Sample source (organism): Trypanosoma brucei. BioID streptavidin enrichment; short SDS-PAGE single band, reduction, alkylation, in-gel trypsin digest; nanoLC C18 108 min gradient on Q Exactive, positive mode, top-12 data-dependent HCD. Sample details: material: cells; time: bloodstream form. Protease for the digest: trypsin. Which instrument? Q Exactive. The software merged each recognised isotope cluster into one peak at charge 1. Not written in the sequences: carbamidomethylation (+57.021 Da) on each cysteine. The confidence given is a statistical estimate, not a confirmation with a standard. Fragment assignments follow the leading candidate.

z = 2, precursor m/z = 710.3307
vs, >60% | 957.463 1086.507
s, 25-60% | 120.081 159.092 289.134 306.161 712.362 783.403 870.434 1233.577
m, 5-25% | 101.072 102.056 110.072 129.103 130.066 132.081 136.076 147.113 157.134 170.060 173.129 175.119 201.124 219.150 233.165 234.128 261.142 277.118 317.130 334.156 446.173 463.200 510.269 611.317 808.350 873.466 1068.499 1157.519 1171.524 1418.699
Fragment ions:
* 102.056 = E immonium
* 120.081 = F immonium
* 159.092 = W immonium
* 175.119 = y1
* 277.118 = internal FE
* 306.161 = a2
* 334.156 = b2
* 463.200 = b3
* 510.269 = y4
* 611.317 = y5
* 712.362 = y6
* 783.403 = y7
* 870.434 = y8
* 957.463 = y9
* 1068.499 = y10-H2O
* 1086.507 = y10
* 1233.577 = y11
Candidates:
1. WFESSATTFTSR	firm
Formula: C64H90N16O21 | Theoretical neutral mass: 1418.6466 Da | Precursor mass error: +0.1 ppm | Bonds covered: 9 of 11 | From protein: Uncharacterized protein (Tb08.12O16.500, Q57YE3) | Position in protein: 68-79 | Taxon: Trypanosoma brucei